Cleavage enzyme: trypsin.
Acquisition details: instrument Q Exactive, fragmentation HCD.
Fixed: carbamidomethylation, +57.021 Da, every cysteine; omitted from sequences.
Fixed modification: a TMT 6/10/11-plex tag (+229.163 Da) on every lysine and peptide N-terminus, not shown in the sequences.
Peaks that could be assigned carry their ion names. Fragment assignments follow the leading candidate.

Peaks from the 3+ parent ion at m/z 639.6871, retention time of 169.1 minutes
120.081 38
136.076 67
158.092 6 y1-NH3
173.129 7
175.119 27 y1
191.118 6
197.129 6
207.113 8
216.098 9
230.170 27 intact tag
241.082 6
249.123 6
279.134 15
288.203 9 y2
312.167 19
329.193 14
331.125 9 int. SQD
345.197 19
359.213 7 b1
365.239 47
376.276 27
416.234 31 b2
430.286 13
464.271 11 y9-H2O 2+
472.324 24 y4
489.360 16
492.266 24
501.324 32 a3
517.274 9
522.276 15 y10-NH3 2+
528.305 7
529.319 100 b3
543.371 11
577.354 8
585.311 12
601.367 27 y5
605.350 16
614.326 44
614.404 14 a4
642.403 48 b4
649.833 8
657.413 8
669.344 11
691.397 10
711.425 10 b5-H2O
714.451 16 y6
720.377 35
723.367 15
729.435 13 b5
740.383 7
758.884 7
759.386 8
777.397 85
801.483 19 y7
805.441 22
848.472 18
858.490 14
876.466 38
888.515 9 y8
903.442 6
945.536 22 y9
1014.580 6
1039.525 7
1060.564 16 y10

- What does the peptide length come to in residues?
  16 residues.

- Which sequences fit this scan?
  EGLISQDGSSLEALLR
Conf.: 0.99

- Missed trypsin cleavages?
  No missed sites.